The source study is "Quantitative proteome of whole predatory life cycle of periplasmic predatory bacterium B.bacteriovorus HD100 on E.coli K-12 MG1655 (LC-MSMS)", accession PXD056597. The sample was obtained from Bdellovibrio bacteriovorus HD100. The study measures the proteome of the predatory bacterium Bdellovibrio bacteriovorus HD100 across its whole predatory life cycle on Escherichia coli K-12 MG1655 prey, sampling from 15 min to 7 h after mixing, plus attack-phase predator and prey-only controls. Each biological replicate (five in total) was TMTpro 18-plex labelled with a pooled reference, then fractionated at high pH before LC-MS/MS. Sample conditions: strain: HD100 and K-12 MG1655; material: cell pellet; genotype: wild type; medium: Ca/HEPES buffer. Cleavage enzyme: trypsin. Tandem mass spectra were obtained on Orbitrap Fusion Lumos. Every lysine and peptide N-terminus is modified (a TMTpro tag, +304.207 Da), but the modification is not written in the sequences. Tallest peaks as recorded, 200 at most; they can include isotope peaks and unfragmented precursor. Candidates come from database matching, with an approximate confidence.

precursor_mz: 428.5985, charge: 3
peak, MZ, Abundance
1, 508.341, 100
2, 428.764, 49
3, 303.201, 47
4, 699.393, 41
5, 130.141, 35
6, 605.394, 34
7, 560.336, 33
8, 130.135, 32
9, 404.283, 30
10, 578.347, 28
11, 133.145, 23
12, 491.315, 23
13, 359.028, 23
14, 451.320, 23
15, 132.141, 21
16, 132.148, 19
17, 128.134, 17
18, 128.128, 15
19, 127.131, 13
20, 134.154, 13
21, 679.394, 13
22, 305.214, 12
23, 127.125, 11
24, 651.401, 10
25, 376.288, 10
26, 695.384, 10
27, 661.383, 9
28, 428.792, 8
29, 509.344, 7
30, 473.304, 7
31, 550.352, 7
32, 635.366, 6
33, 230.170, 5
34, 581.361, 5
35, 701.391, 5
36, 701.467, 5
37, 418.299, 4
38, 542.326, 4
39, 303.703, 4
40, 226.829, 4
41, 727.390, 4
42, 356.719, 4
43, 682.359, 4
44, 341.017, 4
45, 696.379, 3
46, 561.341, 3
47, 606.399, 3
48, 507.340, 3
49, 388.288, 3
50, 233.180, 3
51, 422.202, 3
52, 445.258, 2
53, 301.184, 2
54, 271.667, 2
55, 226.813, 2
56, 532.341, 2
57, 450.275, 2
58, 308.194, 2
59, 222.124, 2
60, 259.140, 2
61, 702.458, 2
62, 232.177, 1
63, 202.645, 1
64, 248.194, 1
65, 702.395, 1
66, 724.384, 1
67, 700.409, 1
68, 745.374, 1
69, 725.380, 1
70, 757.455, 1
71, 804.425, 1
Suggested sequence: VSSTPGK [very strong]
Molecular formula: C44[13C]14H100N10[15N]4O17 | Monoisotopic mass: 1282.7742 Da | Error: -0.4 ppm | Intensity explained: 73% | Backbone bonds with an ion: 6 of 6 | Protein: Probable GTP-binding protein EngB (engB, Q6MPP2) | Protein positions: 59-65 | Neutral mass: 1282.774 Da
Identified fragments:
127.125 → tag reporter
127.131 → tag reporter
128.128 → tag reporter
128.134 → tag reporter
130.135 → tag reporter
130.141 → tag reporter
132.141 → tag reporter
132.148 → tag reporter
133.145 → tag reporter
134.154 → tag reporter
303.201 → y3^2+
303.703 → y3^2+ iso1
305.214 → cleaved tag
376.288 → a1
404.283 → b1
451.320 → y1
473.304 → b2-18
491.315 → b2
508.341 → y2
509.344 → y2 iso1
550.352 → a3
560.336 → b3-18
561.341 → b3-18 iso1
578.347 → b3
605.394 → y3
606.399 → y3 iso1
651.401 → a4
661.383 → b4-18
679.394 → b4